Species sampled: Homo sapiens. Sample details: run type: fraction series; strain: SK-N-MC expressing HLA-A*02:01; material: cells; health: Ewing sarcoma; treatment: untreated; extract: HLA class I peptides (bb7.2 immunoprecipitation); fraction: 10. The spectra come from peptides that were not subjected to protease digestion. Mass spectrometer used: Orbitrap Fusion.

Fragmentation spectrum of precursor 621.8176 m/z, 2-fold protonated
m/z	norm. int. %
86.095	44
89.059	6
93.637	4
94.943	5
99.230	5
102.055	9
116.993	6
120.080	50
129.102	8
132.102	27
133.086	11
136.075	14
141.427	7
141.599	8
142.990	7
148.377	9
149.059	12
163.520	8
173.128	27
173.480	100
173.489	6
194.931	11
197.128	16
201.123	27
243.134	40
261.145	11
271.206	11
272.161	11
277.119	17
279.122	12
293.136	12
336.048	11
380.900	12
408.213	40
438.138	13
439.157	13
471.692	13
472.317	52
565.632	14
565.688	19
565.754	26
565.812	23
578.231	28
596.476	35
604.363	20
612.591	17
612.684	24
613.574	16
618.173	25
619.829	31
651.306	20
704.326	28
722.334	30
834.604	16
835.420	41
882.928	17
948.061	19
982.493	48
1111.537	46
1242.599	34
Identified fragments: 132.102: y1 | 261.145: y2 | 408.213: y3 | 201.123: b2 | 272.161: b3 | 651.306: b6 | 722.334: b7 | 835.420: b8 | 982.493: b9 | 1111.537: b10 | 243.134: y2-18 | 704.326: b7-18 | 173.128: a2 | 86.095: immonium L/I | 102.055: immonium E | 120.080: immonium F | 136.075: immonium Y
Shortlist:
  SLAYSEAIFEL - confident
PTMs: none; Elemental formula: C58H87N11O19; Precursor error: +2.2 ppm; Matched intensity: 40%; Bond coverage: 7 of 10; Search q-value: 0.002; Species: Homo sapiens